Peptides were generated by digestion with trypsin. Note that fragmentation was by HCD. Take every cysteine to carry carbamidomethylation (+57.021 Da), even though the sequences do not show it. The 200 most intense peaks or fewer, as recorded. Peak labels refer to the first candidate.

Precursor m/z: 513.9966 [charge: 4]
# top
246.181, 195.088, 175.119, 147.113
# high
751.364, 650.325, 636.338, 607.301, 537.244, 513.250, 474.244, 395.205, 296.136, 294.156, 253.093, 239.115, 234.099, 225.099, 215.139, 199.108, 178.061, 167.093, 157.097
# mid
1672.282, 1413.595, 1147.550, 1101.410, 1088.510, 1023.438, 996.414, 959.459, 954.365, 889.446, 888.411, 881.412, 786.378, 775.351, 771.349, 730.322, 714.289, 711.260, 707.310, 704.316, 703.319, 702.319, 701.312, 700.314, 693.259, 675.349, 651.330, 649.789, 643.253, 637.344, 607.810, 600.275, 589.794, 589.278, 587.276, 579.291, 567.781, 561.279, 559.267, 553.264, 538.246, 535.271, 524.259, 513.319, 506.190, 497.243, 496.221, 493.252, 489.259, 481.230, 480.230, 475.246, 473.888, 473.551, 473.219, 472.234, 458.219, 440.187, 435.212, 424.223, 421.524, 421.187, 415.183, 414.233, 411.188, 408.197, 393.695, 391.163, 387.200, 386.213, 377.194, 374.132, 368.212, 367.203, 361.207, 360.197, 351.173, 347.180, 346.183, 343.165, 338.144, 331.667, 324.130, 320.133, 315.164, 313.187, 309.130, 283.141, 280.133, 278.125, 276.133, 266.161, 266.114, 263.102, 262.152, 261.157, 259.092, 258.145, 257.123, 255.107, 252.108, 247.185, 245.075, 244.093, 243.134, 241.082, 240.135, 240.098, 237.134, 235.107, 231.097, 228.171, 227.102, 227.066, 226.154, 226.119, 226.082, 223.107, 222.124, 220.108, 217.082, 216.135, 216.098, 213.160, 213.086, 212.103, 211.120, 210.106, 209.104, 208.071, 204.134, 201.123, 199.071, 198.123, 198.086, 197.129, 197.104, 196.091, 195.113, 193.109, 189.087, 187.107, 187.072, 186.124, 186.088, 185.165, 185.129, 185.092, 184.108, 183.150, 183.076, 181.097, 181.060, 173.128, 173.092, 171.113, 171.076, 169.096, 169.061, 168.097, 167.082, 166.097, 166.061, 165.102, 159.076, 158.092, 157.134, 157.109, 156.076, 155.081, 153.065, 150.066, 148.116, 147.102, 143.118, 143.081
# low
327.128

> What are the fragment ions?
y1+ +K 147.113
y2+ +V 246.181
y3+ +D 361.207
y5+ +FQ 636.338
y6+ +D 751.364
y7+ +H 888.411
y8+ +A 959.459
y8++ 480.230
y9+ +E 1088.510
y15+++ 587.276
b2+ +VG 157.097
b3+ +H 294.156
b4+ +T 395.205
b6+ +PS 579.291
b13+++ 473.219
y2-H2O+ 228.171
y4-NH3+ 472.234
y10-H2O++ 600.275
b4-H2O+ 377.194
b5-H2O+ 474.244
b6-H2O+ 561.279
b11-H2O+ 1147.550
b13-H2O++ 700.314
a3+ 266.161
internal GHT-H2O 278.125
internal GHT 296.136
internal PSK 313.187
internal EAH-H2O 320.133
internal AHD 324.130
internal EAH 338.144
internal DFQ 391.163
internal TPSK 414.233
internal DFQD 506.190
y1+ 13C 148.116
y2+ 13C 247.185
b13+++ 13C 473.551
b13+++ 13C2 473.888
y5+ 13C 637.344

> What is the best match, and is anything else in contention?
VGHTPSKEEEAHDFQDVK
Assignment confidence: 99%

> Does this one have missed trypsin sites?
The sequence shows 1: after K7.